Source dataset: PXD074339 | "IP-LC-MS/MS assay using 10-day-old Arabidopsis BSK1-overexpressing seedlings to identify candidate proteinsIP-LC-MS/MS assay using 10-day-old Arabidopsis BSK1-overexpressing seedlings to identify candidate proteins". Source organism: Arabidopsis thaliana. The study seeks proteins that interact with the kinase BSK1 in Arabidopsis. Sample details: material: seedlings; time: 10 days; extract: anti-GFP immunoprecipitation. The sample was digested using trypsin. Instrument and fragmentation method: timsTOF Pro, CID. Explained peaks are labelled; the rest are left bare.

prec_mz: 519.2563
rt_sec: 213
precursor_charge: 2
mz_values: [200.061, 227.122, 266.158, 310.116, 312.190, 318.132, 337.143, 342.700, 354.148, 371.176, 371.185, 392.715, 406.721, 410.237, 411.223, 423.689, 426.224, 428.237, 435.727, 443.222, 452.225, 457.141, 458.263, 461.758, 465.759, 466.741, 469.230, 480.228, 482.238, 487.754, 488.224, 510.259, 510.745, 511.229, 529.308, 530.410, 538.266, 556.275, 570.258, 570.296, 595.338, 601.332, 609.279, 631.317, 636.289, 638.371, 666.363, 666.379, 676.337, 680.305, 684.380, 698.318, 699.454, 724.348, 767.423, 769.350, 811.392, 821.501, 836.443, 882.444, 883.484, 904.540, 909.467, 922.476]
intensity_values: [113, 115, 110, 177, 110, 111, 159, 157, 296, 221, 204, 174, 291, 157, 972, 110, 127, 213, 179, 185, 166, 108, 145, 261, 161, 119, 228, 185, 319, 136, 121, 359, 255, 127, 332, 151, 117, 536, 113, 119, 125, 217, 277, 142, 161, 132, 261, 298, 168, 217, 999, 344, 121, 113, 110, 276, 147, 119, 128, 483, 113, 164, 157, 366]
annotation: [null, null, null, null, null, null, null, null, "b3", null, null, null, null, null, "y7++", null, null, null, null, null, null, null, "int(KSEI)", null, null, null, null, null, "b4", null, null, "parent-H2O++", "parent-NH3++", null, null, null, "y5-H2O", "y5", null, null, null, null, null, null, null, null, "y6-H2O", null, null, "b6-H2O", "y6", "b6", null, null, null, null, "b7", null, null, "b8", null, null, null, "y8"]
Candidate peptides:
* DTHKSEIAH (secure)
Calculated mass: 1036.4938 Da
Explained intensity: 42%
Backbone bonds with an ion: 7 of 8
From protein: Albumin (ALB, P02769)
Location: 25-33
Organism: Bos taurus
Observed mass: 1036.498 Da
Stretches of unproven order: S5-E6